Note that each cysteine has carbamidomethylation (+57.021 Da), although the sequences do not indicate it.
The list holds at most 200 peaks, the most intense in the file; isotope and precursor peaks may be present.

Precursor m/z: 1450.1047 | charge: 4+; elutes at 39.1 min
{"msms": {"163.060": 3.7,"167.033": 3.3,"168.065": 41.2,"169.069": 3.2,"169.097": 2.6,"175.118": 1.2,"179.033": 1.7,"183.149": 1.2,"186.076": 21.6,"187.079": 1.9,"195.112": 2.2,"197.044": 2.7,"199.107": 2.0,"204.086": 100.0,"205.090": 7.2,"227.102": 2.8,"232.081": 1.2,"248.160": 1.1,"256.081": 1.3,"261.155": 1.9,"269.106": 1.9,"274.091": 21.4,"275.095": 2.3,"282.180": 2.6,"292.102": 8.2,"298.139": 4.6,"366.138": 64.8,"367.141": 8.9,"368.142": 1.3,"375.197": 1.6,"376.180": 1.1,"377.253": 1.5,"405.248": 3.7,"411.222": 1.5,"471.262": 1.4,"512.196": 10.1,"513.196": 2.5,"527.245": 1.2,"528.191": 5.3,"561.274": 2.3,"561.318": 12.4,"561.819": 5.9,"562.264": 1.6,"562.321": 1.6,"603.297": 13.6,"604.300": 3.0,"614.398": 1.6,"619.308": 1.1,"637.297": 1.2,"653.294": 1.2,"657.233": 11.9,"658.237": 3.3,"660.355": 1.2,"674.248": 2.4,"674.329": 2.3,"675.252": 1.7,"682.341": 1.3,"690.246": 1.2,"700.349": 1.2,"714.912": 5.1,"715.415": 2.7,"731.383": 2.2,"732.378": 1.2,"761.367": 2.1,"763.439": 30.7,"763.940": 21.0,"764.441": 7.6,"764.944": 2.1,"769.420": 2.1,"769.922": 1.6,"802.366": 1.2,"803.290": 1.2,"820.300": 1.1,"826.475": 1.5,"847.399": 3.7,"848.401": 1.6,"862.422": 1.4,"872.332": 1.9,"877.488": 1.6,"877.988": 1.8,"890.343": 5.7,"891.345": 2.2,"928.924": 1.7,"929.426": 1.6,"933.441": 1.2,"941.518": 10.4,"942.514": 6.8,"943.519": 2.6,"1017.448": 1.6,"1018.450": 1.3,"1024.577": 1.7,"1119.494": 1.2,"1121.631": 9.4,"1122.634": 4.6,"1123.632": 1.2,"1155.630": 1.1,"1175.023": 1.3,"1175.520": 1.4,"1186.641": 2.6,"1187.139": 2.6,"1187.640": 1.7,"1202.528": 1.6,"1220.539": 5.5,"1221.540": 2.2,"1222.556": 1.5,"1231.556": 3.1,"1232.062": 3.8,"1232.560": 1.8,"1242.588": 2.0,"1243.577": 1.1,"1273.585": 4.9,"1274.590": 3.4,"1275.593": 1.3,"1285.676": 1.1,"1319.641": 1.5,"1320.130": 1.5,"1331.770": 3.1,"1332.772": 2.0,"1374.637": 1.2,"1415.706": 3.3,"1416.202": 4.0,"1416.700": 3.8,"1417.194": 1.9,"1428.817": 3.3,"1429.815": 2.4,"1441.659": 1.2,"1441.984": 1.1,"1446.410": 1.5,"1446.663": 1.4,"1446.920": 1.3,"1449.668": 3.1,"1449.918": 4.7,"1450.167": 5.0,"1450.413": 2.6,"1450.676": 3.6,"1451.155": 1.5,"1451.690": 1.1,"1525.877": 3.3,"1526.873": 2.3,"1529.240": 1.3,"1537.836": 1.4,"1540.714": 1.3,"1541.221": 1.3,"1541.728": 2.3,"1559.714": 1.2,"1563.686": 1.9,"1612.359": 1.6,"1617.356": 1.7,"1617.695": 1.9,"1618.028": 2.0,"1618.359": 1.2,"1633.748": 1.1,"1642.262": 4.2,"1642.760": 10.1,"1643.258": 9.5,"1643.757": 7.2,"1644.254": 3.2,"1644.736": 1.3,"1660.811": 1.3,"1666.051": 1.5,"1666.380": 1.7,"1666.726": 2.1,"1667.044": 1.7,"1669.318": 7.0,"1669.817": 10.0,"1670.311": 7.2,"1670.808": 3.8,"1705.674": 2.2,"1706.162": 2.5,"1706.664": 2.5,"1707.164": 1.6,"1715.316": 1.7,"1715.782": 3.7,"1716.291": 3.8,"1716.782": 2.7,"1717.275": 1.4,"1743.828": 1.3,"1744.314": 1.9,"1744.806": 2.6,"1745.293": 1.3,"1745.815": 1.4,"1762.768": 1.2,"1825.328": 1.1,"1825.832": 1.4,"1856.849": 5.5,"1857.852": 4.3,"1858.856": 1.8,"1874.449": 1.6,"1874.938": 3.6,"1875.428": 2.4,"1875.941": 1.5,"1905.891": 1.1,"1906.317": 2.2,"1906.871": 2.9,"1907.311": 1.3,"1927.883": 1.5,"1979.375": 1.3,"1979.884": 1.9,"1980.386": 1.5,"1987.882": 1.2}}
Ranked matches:
1. MHYDQSQPPYYN(HexNAc5Hex6Fuc1NeuAc2)VTAMNVPIAVWNGGK selected as M+1, high
Cleavages seen: 7 of 26
Observed mass: 5796.390 Da (M+1 peak)
Fragment annotation:
* 204.086 = oxonium HexNAc
* 366.138 = oxonium HexHexNAc
* 168.065 = oxonium HexNAc-2H2O
* 186.076 = oxonium HexNAc-H2O
* 274.091 = oxonium NeuAc-H2O
* 657.233 = oxonium HexHexNAcNeuAc
* 941.518 = y9
* 512.196 = oxonium HexHexNAcFuc
* 1642.760 = Y1++ 13C
* 1643.258 = Y1++ 13C2
* 367.141 = oxonium HexHexNAc 13C
* 292.102 = oxonium NeuAc
* 205.090 = oxonium HexNAc 13C
* 1643.757 = Y1++ 13C3
* 942.514 = y9 13C
* 890.343 = b7
* 528.191 = oxonium Hex2HexNAc
* 1642.262 = Y1++
* 658.237 = oxonium HexHexNAcNeuAc 13C
* 169.069 = oxonium HexNAc-2H2O 13C
* 943.519 = y9 13C2
* 282.180 = int. PIA
* 513.196 = oxonium HexHexNAcFuc 13C
* 561.274 = y5
* 275.095 = oxonium NeuAc-H2O 13C
* 1541.728 = Y0++ 13C2
* 195.112 = int. PP
* 731.383 = y7
* 891.345 = b7 13C
* 269.106 = b2
* 187.079 = oxonium HexNAc-H2O 13C
* 261.155 = y3
* 872.332 = b7-H2O
* 1202.528 = b21-NH3++
* 375.197 = y4
* 471.262 = y9++
* 368.142 = oxonium HexHexNAc 13C2
* 1540.714 = Y0++
* 1541.221 = Y0++ 13C
* 637.297 = int. PYYNV

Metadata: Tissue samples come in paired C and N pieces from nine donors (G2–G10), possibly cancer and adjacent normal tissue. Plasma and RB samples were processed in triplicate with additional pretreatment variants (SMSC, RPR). Peptides were generated by digestion with trypsin. Fragmentation used: HCD.